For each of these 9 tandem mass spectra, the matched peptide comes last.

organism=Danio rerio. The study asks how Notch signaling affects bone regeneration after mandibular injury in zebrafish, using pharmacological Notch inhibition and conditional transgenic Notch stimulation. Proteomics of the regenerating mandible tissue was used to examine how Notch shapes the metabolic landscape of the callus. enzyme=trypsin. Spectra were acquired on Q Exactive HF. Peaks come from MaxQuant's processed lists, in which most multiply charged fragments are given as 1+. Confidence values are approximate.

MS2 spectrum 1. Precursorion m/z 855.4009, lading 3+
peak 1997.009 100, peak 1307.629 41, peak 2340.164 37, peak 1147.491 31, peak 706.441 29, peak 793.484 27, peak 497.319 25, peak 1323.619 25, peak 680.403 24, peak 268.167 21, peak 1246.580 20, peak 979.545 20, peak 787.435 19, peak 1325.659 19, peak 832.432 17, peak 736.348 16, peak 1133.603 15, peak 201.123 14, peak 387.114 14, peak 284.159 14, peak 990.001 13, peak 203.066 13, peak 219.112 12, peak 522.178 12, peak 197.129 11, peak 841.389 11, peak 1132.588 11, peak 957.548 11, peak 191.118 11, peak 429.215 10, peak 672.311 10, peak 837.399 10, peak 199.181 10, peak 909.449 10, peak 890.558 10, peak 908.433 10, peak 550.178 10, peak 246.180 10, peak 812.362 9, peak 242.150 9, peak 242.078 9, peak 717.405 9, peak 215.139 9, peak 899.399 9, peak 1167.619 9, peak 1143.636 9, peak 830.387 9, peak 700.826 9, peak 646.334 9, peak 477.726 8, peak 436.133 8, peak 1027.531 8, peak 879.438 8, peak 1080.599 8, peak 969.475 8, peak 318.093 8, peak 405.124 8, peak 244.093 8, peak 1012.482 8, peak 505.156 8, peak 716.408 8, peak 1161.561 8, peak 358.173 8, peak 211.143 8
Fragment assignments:
m/z 203.066: b2
m/z 246.180: y2
m/z 318.093: b3
m/z 358.173: internal YPP
m/z 387.114: b4-H2O
m/z 405.124: b4
m/z 429.215: internal PPYA
m/z 550.178: b5-H2O
m/z 680.403: y6
m/z 793.484: y7
m/z 979.545: y8
m/z 990.001: y18-H2O++
m/z 1080.599: y9
m/z 1167.619: y10
m/z 1997.009: y18
Best match: SDDSYPPYANEGTSTWITAYVVK
Estimated probability: 90%
Other possibilities: nothing close
Error: +2.1 ppm

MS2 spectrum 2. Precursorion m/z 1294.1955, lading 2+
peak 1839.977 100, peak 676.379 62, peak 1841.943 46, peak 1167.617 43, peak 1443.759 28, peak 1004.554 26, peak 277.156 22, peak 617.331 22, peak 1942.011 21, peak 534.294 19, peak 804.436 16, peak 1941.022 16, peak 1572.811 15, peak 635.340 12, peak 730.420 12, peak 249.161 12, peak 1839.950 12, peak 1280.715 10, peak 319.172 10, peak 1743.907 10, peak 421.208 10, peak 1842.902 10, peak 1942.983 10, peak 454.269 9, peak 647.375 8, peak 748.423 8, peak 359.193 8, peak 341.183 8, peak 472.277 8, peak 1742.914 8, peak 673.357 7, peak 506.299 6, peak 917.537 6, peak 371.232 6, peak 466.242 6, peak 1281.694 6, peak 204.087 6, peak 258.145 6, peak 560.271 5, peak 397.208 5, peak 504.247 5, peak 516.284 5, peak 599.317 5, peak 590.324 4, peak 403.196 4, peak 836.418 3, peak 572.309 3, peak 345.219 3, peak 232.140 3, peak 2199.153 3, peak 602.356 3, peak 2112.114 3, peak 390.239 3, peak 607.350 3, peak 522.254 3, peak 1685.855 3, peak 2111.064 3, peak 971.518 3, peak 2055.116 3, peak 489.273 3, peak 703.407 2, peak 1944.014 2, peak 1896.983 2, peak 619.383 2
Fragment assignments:
m/z 232.140: y2
m/z 249.161: a2
m/z 258.145: internal ISG
m/z 277.156: b2
m/z 319.172: y3
m/z 359.193: internal SGLT
m/z 371.232: internal ISGL
m/z 390.239: b3
m/z 397.208: internal PGLE
m/z 421.208: internal YISG
m/z 466.242: y4
m/z 506.299: a5
m/z 516.284: b5-H2O
m/z 534.294: b5
m/z 560.271: internal PGLEY
m/z 619.383: a6
m/z 647.375: b6
m/z 673.357: internal PGLEYI
m/z 676.379: y6
m/z 730.420: b7-H2O
m/z 748.423: b7
m/z 804.436: y7
m/z 1004.554: y9
m/z 1167.617: y10
m/z 1280.715: y11
m/z 1443.759: y12
m/z 1572.811: y13
m/z 1742.914: y15
m/z 1743.907: y15 isotope
m/z 1839.977: y16
m/z 1941.022: y17
m/z 1942.011: y17 isotope
Best match: IYISGLTPGLEYIYSLQPLFSGR
Estimated probability: 99%
Other possibilities: nothing close
Error: +1.2 ppm | Species: Danio rerio

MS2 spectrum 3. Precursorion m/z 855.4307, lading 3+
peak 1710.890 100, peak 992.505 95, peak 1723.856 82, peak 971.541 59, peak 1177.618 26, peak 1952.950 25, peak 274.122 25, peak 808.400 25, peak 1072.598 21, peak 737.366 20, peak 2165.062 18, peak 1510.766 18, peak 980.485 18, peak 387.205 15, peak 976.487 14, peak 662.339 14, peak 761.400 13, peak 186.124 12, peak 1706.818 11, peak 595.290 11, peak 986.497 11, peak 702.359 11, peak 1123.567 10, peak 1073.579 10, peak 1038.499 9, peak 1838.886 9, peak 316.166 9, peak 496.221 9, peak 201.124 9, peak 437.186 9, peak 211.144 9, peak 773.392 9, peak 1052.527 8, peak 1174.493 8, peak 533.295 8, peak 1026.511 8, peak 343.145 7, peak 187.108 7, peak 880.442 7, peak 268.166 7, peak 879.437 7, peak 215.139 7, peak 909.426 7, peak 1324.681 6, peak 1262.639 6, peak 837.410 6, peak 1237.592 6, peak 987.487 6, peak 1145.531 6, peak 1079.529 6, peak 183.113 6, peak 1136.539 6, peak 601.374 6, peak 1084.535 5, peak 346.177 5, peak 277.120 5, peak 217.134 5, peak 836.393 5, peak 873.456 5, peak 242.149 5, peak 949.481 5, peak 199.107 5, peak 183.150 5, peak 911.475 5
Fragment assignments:
m/z 187.108: b2
m/z 533.295: y5
m/z 662.339: y6
m/z 761.400: y7
m/z 909.426: b9
m/z 971.541: y9
m/z 1038.499: b10-H2O
m/z 1072.598: y10
Best match: VSASYSSNLFYSSVTPLVEGTEVK
Estimated probability: 90%
Other possibilities: nothing close
Error: +0.4 ppm | Species: Danio rerio

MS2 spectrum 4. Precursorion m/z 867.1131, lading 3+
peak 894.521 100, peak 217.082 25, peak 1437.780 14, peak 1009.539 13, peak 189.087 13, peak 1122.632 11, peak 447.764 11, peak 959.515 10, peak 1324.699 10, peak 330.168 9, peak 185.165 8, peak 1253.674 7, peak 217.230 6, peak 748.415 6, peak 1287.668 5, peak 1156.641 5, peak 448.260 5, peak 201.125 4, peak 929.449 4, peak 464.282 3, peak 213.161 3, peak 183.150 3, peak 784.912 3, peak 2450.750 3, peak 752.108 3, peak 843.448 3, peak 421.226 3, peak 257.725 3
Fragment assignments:
m/z 189.087: a2
m/z 201.125: internal LS
m/z 217.082: b2
m/z 330.168: b3
m/z 447.764: y8++
m/z 464.282: y4
m/z 894.521: y8
m/z 1009.539: y9
m/z 1122.632: y10
m/z 1253.674: y11
m/z 1324.699: y12
m/z 1437.780: y13
Best match: SELSGNFENAILAMLDPPHVFAVK
Estimated probability: 90%
Other possibilities: nothing close
Error: +0.9 ppm | Species: Danio rerio

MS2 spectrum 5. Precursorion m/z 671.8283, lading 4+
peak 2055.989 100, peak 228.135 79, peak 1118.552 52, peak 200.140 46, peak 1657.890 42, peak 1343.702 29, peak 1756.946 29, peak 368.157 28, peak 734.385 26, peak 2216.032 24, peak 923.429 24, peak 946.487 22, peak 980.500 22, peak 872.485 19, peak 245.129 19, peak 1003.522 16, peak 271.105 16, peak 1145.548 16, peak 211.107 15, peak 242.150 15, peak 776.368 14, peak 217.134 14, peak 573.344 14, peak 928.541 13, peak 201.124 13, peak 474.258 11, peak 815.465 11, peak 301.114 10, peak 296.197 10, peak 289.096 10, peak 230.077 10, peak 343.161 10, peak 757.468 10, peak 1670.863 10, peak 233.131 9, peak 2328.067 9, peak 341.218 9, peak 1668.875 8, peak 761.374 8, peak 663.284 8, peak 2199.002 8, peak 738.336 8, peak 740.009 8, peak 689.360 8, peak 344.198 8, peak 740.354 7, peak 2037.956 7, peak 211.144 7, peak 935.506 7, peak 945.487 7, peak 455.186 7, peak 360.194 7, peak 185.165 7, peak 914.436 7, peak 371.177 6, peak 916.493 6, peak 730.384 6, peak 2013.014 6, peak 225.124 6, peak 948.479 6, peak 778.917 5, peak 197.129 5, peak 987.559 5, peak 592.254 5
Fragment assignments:
m/z 200.140: a2
m/z 211.107: b2-NH3
m/z 228.135: b2
m/z 271.105: y2
m/z 341.218: b3
m/z 368.157: y3
m/z 371.177: internal C(cam)PI
m/z 455.186: y4
m/z 592.254: y5
m/z 663.284: y6
m/z 914.436: y16-H2O++
m/z 923.429: y16++
m/z 945.487: b16-NH3++
m/z 2037.956: y18-H2O
m/z 2055.989: y18
m/z 2199.002: y19-NH3
m/z 2216.032: y19
Best match: LNIQC(cam)PIEC(cam)LRPDLLADAHSPHD
Estimated probability: 90%
Other possibilities: nothing close
Error: -0.2 ppm | Species: Danio rerio

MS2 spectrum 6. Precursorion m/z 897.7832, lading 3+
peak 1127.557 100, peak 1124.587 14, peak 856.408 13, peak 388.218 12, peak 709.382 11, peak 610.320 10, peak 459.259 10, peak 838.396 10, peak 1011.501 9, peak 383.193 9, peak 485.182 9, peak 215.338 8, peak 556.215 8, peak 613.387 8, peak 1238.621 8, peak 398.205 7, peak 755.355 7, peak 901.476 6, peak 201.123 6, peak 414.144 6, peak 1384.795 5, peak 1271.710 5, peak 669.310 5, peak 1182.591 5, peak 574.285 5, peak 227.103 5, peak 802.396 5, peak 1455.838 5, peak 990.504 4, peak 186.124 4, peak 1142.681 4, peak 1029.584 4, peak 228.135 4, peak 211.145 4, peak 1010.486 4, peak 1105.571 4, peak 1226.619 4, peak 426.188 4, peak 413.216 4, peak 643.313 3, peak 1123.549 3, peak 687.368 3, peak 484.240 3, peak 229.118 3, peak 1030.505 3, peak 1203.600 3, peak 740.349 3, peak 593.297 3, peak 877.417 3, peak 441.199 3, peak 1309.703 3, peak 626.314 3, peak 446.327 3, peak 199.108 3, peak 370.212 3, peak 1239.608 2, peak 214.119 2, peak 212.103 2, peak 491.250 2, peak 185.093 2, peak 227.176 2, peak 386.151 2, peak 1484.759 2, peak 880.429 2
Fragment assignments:
m/z 185.093: b2
m/z 186.124: y2-H2O
m/z 199.108: internal TP
m/z 201.123: internal DL-CO
m/z 212.103: internal PN
m/z 214.119: internal NV
m/z 227.103: internal PE
m/z 228.135: internal LN
m/z 229.118: internal DL
m/z 370.212: y4-H2O
m/z 383.193: internal PGID
m/z 388.218: y4
m/z 398.205: b4
m/z 441.199: internal PEVD
m/z 459.259: y5
m/z 574.285: y6
m/z 610.320: internal PGIDLN
m/z 626.314: b6
m/z 669.310: internal PEVDID
m/z 687.368: y7
m/z 755.355: b7
m/z 802.396: y8
m/z 838.396: b8-H2O
m/z 856.408: b8
m/z 901.476: y9
m/z 1010.486: b10
m/z 1030.505: y10
m/z 1105.571: b11-H2O
m/z 1123.549: b11
m/z 1127.557: y11
m/z 1226.619: y12
Best match: SPNVDLETPGIDLNVPEVDIDAPSGK
Estimated probability: 99%
Other possibilities: nothing close
Error: -0.3 ppm | Species: Danio rerio

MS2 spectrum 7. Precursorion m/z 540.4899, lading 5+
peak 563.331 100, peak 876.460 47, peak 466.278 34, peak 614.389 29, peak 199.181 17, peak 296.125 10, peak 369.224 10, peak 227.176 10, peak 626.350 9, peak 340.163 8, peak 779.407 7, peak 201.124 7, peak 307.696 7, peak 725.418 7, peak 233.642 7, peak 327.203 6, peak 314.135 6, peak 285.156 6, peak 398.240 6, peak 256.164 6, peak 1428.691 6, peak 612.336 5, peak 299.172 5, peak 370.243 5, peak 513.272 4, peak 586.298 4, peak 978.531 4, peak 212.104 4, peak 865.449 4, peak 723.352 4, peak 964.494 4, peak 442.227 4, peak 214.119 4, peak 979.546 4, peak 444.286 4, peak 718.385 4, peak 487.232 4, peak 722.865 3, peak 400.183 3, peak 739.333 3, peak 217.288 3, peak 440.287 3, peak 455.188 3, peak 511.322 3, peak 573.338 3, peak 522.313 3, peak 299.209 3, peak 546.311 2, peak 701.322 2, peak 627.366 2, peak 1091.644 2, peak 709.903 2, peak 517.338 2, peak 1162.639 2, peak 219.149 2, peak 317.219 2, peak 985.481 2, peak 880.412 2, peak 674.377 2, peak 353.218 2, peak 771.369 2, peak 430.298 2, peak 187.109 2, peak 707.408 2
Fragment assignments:
m/z 212.104: internal PN
m/z 214.119: internal GGV
m/z 233.642: y4++
m/z 285.156: internal IGN
m/z 296.125: internal PSE-H2O
m/z 299.172: b4
m/z 314.135: internal PSE
m/z 327.203: internal IGGV
m/z 340.163: internal PNQ
m/z 369.224: y3
m/z 370.243: a5
m/z 398.240: b5
m/z 400.183: internal GNID
m/z 455.188: internal DPNQ
m/z 466.278: y4
m/z 487.232: internal PNQF
m/z 511.322: b6
m/z 563.331: y5
m/z 586.298: internal PNQFV
m/z 626.350: b7
m/z 707.408: b8-H2O
m/z 722.865: y13-NH3++
m/z 725.418: b8
m/z 779.407: y7
m/z 876.460: y8
Best match: AIGGVIDVIGNIDPNQFVPSEPPPPR
Estimated probability: 90%
Other possibilities: nothing close
Error: +0.2 ppm | Species: Danio rerio

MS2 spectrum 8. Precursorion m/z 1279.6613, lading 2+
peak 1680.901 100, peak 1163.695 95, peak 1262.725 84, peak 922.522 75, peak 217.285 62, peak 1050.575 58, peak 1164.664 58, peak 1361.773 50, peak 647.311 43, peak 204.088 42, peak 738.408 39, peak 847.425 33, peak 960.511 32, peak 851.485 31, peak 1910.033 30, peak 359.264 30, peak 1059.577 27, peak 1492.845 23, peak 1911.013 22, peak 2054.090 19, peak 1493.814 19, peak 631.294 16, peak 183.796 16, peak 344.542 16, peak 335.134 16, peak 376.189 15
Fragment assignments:
m/z 335.134: internal GGGY
m/z 359.264: y3
m/z 631.294: b8-H2O
m/z 738.408: y6
m/z 851.485: y7
m/z 922.522: y8
m/z 1050.575: y9
m/z 1262.725: y11
m/z 1492.845: y13
m/z 1680.901: y15
m/z 1910.033: y17
m/z 2054.090: y19
Best match: GIGGGYGSTQSTMVVLQALSEYLVK
Estimated probability: 90%
Other possibilities: nothing close
Error: -0.7 ppm

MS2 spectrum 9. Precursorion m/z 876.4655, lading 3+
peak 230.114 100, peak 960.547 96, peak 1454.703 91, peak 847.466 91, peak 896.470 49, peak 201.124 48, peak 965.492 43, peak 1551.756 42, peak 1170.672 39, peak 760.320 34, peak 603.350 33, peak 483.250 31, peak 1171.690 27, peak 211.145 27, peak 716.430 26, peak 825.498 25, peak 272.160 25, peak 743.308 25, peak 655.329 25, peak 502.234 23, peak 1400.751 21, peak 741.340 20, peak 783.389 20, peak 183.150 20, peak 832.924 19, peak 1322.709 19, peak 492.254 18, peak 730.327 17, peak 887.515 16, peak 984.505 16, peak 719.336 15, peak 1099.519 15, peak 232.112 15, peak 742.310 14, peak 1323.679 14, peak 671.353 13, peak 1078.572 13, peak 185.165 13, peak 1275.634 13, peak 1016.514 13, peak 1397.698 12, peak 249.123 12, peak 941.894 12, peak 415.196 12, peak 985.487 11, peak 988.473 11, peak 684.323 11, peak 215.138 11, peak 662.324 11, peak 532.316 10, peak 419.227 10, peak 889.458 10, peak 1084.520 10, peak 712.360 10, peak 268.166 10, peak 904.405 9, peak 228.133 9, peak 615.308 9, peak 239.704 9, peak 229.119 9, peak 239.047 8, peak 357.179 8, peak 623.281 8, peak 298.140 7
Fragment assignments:
m/z 201.124: y2-NH3
m/z 228.133: b2
m/z 272.160: internal ALS
m/z 419.227: y4
m/z 492.254: b10-NH3++
m/z 532.316: y5
m/z 603.350: y6
m/z 655.329: b6-NH3
m/z 712.360: b7-NH3
m/z 716.430: y7
m/z 783.389: b8-NH3
m/z 847.466: y8
m/z 896.470: b9-NH3
m/z 960.547: y9
m/z 1170.672: y11
m/z 1400.751: y13
Best match: QVGHHIGALSVQDDPLLMLALNSAK
Estimated probability: 90%
Other possibilities: nothing close
Error: -5.9 ppm | Species: Danio rerio